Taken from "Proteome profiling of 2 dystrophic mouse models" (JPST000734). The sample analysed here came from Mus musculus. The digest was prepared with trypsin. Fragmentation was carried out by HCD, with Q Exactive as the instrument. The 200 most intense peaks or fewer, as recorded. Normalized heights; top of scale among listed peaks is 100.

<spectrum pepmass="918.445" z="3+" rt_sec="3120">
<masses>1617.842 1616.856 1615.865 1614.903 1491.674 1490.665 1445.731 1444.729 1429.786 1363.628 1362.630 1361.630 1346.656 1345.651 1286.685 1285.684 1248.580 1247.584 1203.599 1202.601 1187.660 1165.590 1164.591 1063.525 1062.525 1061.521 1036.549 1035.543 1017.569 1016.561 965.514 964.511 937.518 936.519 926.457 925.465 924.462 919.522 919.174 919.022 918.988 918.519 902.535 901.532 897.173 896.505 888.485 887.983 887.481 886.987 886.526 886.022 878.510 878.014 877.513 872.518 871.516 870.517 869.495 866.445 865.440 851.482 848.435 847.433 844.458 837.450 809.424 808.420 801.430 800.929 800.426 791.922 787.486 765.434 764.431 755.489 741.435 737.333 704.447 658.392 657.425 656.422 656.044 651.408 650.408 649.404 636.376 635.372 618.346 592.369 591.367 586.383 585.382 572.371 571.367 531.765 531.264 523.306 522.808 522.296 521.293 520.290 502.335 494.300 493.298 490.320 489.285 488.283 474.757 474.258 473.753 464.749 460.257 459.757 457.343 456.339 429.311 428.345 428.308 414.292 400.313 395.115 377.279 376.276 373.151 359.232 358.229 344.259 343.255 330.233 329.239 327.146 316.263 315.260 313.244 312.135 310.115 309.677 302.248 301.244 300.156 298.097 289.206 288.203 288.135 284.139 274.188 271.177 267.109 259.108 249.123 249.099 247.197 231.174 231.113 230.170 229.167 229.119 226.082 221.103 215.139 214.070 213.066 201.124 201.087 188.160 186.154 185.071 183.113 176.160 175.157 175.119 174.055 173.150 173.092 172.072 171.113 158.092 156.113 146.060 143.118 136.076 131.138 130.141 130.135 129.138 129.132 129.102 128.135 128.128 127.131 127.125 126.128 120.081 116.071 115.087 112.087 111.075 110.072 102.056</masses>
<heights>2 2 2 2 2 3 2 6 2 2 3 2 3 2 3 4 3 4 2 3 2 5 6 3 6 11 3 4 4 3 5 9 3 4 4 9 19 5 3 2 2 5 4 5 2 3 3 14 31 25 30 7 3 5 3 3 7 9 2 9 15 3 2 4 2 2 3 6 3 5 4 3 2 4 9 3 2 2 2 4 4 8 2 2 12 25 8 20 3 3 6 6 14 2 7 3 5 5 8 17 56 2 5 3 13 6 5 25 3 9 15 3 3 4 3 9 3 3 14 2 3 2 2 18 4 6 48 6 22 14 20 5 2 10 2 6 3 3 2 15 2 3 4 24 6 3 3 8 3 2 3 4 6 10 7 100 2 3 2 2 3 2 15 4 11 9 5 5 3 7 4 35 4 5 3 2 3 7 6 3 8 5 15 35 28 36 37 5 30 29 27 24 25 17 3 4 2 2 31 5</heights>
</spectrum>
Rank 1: (tmt)-QYPW(kyn)GVAEVENGEHC(cam)DFTILR (90%)
Formula: C119[13C]4H182N31[15N]O38S | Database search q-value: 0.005 | From protein: Septin-7 (Septin7, O55131) | Residues: 265-285 | Neutral mass: 2752.313 Da | Order not fixed by the main ion series: G12-E13, T18-I19
Assignments: {"175.119": "y1", "288.203": "y2", "502.335": "y4", "649.404": "y5", "764.431": "y6", "924.462": "y7", "1061.521": "y8", "531.264": "y8 2+", "1247.584": "y10", "1361.630": "y11", "1490.665": "y12", "358.229": "b1", "521.293": "b2", "618.346": "b3", "808.420": "b4", "865.440": "b5", "964.511": "b6", "1035.543": "b7", "1164.591": "b8", "158.092": "y1-NH3", "271.177": "y2-NH3", "737.333": "y12-NH3 2+", "847.433": "b5-H2O", "330.233": "a1", "493.298": "a2", "837.450": "a5", "936.519": "a6", "300.156": "internal VAE", "102.056": "Imm-E", "110.072": "Imm-H", "112.087": "Imm-R-NH3", "120.081": "Imm-F", "136.076": "Imm-Y", "230.170": "tag ion", "126.128": "tag reporter", "127.125": "tag reporter", "127.131": "tag reporter", "128.128": "tag reporter", "128.135": "tag reporter", "129.132": "tag reporter", "129.138": "tag reporter", "130.135": "tag reporter", "130.141": "tag reporter", "131.138": "tag reporter", "111.075": "Imm-H iso1", "231.174": "tag ion iso1", "289.206": "y2 iso1", "359.232": "b1 iso1", "494.300": "a2 iso1", "522.296": "b2 iso1", "531.765": "y8 2+ iso1", "650.408": "y5 iso1", "651.408": "y5 iso2", "765.434": "y6 iso1", "809.424": "b4 iso1", "848.435": "b5-H2O iso1", "866.445": "b5 iso1", "925.465": "y7 iso1", "937.518": "a6 iso1", "965.514": "b6 iso1", "1036.549": "b7 iso1", "1062.525": "y8 iso1", "1063.525": "y8 iso2", "1165.590": "b8 iso1", "1248.580": "y10 iso1", "1362.630": "y11 iso1", "1363.628": "y11 iso2", "1491.674": "y12 iso1"}